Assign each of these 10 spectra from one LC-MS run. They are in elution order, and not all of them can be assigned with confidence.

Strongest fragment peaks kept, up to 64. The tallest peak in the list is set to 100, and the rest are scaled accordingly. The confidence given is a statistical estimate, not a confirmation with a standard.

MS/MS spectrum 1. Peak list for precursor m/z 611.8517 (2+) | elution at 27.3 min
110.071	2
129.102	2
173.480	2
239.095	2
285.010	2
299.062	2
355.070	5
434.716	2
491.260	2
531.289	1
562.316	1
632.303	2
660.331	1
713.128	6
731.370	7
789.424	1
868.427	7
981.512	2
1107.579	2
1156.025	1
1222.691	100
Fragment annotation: 531.29 (y(4)), 660.33 (y(5)), 731.37 (y(6)), 868.43 (y(7)), 434.72 (y(7)^2+), 981.51 (y(8)), 491.26 (y(8)^2+), 1222.69 (precursor), 110.07 (imm H)
Assignment: KLIHAEQERV, almost certain
PTMs: none; Intensity explained: 82%; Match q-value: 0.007; Taxon: Homo sapiens; Neutral mass: 1221.689 Da; Order taken from the database: K1-L2, Q7-V10

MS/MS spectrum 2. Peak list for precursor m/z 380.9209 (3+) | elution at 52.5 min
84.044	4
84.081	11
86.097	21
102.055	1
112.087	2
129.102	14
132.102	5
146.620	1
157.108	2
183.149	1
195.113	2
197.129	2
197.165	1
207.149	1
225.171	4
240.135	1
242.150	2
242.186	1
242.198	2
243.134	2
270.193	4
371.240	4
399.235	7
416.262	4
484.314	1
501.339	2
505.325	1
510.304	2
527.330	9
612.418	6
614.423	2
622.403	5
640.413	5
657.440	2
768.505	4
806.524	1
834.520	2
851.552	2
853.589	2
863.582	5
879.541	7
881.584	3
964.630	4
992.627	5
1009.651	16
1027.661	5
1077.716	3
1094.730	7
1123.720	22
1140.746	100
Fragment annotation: 132.10 (y(1)), 501.34 (y(4)), 614.42 (y(5)), 270.19 (b(2)), 399.24 (b(3)), 527.33 (b(4)), 640.41 (b(5)), 768.51 (b(6)), 881.58 (b(7)), 1009.65 (b(8)), 505.33 (b(8)^2+), 242.15 (y(2)-H2O), 243.13 (y(2)-NH3), 484.31 (y(4)-NH3), 510.30 (b(4)-NH3), 622.40 (b(5)-H2O), 863.58 (b(7)-H2O), 992.63 (b(8)-NH3), 242.20 (a(2)), 371.24 (a(3)), 612.42 (a(5)), 1140.75 (precursor), 84.04 (imm E-H2O), 84.08 (imm K-NH3), 86.10 (imm L/I), 102.06 (imm E), 112.09 (imm R-NH3)
Assignment: RLEKIKIQL, almost certain
PTMs: none; Intensity explained: 72%; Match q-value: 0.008; Taxon: Homo sapiens; Neutral mass: 1139.741 Da; Order taken from the database: R1-L2

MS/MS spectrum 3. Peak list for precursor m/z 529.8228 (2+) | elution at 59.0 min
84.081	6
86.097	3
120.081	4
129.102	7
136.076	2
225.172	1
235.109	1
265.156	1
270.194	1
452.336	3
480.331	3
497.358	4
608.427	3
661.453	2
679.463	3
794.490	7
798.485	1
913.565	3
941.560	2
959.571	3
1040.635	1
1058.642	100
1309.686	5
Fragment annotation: 265.16 (y(2)), 270.19 (b(2)), 480.33 (b(4)), 608.43 (b(5)), 679.46 (b(6)), 794.49 (b(7)), 941.56 (b(8)), 661.45 (b(6)-H2O), 452.34 (a(4)), 913.57 (a(8)), 1058.64 (precursor), 84.08 (imm K-NH3), 86.10 (imm L/I), 120.08 (imm F)
Assignment: RLPLKADFV, almost certain
PTMs: none; Intensity explained: 85%; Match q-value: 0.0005; Taxon: Homo sapiens; Neutral mass: 1057.631 Da; Order taken from the database: R1-L2, P3-L4

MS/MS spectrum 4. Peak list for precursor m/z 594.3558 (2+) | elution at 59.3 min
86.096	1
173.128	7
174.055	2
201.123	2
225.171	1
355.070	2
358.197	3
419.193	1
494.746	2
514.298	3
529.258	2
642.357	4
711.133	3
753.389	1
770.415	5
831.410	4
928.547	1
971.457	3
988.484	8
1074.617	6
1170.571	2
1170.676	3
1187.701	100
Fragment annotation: none made
Assignment: no confident match
Neutral mass: 1186.697 Da

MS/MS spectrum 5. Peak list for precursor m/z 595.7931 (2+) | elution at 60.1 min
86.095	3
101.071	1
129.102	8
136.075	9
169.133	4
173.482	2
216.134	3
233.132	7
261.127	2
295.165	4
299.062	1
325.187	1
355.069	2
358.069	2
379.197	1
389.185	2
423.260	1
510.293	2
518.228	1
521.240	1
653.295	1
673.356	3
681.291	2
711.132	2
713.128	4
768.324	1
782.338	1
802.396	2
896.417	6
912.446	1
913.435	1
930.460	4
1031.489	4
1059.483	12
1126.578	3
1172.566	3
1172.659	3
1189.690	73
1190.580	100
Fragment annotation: 295.17 (y(2)), 423.26 (y(3)), 510.29 (y(4)), 673.36 (y(5)), 802.40 (y(6)), 930.46 (y(7)), 261.13 (b(2)), 389.19 (b(3)), 518.23 (b(4)), 681.29 (b(5)), 768.32 (b(6)), 896.42 (b(7)), 1059.48 (b(8)), 912.45 (y(7)-H2O), 913.44 (y(7)-NH3), 325.19 (b(3)-CH4SO), 521.24 (b(8)-H2O^2+), 233.13 (a(2)), 653.30 (a(5)), 1031.49 (a(8)), 1190.58 (precursor), 379.20 (internal YSK), 86.10 (imm L/I), 101.07 (imm Q), 136.08 (imm Y)
Assignment: M[+15.9949]LQEYSKYL, almost certain
PTMs: oxidation on M1; Intensity explained: 61%; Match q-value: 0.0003; Taxon: Homo sapiens; Neutral mass: 1189.572 Da; Order taken from the database: M1-L2

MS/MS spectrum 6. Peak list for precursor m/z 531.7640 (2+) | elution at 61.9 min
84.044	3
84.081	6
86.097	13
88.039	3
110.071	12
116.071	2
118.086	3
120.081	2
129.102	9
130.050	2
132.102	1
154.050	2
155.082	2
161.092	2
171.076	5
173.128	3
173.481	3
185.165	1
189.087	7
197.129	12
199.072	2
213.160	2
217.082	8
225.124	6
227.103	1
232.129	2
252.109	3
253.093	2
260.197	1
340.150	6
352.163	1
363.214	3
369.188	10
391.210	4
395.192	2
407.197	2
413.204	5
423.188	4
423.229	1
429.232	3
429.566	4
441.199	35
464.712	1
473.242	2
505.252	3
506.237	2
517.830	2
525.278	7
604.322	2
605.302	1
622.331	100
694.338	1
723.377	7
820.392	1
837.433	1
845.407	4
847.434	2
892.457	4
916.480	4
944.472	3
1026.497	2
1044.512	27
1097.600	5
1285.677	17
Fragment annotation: 118.09 (y(1)), 232.13 (y(2)), 369.19 (y(3)), 525.28 (y(5)), 622.33 (y(6)), 723.38 (y(7)), 225.12 (b(2)), 340.15 (b(3)), 441.20 (b(4)), 694.34 (b(7)), 352.16 (y(3)-NH3), 605.30 (y(6)-NH3), 820.39 (y(8)-H2O), 423.19 (b(4)-H2O), 407.20 (b(8)-H2O^2+), 464.71 (b(9)-NH3^2+), 84.04 (a(1)), 197.13 (a(2)), 413.20 (a(4)), 155.08 (internal PG), 189.09 (internal DT-CO), 199.07 (internal DT-H2O), 217.08 (internal DT), 252.11 (internal HN), 391.21 (internal PGVH), 505.25 (internal PGVHN), 86.10 (imm L/I), 88.04 (imm D), 110.07 (imm H)
Assignment: [-17.0265]-QLDTPGVHNV, almost certain
PTMs: cyclisation to pyroglutamate on the N-terminus; Intensity explained: 66%; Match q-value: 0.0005; Taxon: Homo sapiens; Neutral mass: 1061.513 Da; Order taken from the database: Q1-L2, G6-V7

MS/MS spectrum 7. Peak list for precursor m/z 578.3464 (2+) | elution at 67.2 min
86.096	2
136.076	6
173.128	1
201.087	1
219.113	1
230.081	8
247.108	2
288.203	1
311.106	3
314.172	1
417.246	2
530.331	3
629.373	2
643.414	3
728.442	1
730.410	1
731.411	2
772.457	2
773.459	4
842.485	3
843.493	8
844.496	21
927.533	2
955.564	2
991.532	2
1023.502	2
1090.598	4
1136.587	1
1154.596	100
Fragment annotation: 629.37 (y(5)), 728.44 (y(6)), 842.49 (y(7)), 955.56 (y(8)), 173.13 (a(2)), 86.10 (imm L/I)
Assignment: SLINVQIRNV, highly likely
PTMs: none; Intensity explained: 6%; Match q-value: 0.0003; Taxon: Homo sapiens; Neutral mass: 1154.678 Da; Order taken from the database: S1-L2, Q6-V10
Probable co-eluting peptide: YM[+15.9949]AELIERL (2+), giving 288.20 (y(2)), 311.11 (b(2)), 417.25 (y(3)), 530.33 (y(4)), 643.41 (y(5)), 772.46 (y(6)), 843.49 (y(7))

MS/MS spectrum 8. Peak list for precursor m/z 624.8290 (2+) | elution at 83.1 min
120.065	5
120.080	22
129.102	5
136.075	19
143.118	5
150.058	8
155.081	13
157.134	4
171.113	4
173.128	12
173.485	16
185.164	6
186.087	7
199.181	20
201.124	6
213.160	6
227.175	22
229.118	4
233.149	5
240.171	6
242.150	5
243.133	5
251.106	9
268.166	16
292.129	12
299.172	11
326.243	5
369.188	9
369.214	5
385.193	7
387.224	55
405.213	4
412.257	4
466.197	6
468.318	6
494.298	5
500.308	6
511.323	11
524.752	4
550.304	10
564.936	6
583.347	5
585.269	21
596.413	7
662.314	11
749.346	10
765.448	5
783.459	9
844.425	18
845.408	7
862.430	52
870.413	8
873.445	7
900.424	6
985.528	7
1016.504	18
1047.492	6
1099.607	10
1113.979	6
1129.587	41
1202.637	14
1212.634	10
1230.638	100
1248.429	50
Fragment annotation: 120.07 (y(1)), 233.15 (y(2)), 387.22 (y(4)), 500.31 (y(5)), 292.13 (b(2)), 405.21 (b(3)), 662.31 (b(5)), 749.35 (b(6)), 862.43 (b(7)), 1016.50 (b(9)), 1129.59 (b(10)), 369.21 (y(4)-H2O), 845.41 (b(7)-NH3), 268.17 (internal LPG), 136.08 (imm Y)
Assignment: YQLQESLPGLT, almost certain
PTMs: none; Intensity explained: 32%; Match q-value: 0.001; Taxon: Homo sapiens; Neutral mass: 1247.643 Da; Order taken from the database: Y1-Q2, Q4-E5, P8-G9

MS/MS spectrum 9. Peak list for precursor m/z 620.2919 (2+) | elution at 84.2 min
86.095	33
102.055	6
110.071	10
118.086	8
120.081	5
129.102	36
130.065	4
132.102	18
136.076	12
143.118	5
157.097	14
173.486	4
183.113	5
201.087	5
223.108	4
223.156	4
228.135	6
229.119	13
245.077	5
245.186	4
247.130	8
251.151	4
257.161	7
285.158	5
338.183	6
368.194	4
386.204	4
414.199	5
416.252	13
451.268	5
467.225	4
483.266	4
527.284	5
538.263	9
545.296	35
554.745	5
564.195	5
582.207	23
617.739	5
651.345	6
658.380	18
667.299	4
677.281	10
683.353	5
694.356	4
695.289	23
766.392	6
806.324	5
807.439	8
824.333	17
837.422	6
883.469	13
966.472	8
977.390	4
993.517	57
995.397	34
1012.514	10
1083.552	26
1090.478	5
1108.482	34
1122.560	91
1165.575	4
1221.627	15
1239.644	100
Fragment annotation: 132.10 (y(1)), 245.19 (y(2)), 416.25 (y(5)), 545.30 (y(6)), 658.38 (y(7)), 582.21 (b(5)), 695.29 (b(6)), 824.33 (b(7)), 995.40 (b(10)), 1108.48 (b(11)), 527.28 (y(6)-H2O), 564.20 (b(5)-H2O), 677.28 (b(6)-H2O), 806.32 (b(7)-H2O), 977.39 (b(10)-H2O), 1090.48 (b(11)-H2O), 667.30 (a(6)), 285.16 (internal GGGL), 86.10 (imm L/I), 102.06 (imm E), 136.08 (imm Y)
Assignment: SSYDEIEGGGLL, highly likely
PTMs: none; Intensity explained: 36%; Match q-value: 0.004; Taxon: Homo sapiens; Neutral mass: 1238.569 Da; Order taken from the database: S1-E5
Probable co-eluting peptide: GVAESIHLWEV (2+), giving 118.09 (y(1)), 157.10 (b(2)), 228.14 (b(3)), 247.13 (y(2)), 683.35 (y(5)), 694.36 (b(7)), 807.44 (b(8)), 883.47 (y(7)), 993.52 (b(9)), 1012.51 (y(8)), 1083.55 (y(9)), 1122.56 (b(10))

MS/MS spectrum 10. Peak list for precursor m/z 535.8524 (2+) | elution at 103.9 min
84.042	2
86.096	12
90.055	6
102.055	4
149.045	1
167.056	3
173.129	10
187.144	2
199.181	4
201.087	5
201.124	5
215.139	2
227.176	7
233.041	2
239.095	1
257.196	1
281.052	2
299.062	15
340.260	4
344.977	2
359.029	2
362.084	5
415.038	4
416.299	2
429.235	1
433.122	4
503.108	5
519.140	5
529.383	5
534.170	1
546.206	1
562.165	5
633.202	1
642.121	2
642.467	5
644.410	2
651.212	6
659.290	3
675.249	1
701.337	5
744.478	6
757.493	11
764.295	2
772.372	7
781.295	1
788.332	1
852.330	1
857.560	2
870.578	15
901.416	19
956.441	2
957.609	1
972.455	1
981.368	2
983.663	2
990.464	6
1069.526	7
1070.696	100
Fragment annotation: 416.30 (y(3)), 529.38 (y(4)), 642.47 (y(5)), 757.49 (y(6)), 870.58 (y(7)), 983.66 (y(8)), 201.12 (b(2)), 429.24 (b(4)), 173.13 (a(2)), 1070.70 (precursor), 86.10 (imm L/I)
Assignment: SLLDILKRL, almost certain
PTMs: none; Intensity explained: 49%; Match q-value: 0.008; Taxon: Homo sapiens; Neutral mass: 1069.690 Da; Order taken from the database: K7-L9

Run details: Taxon: Homo sapiens. Proteolytic digestion was not part of the sample preparation. Tandem mass spectra were obtained on Orbitrap Fusion.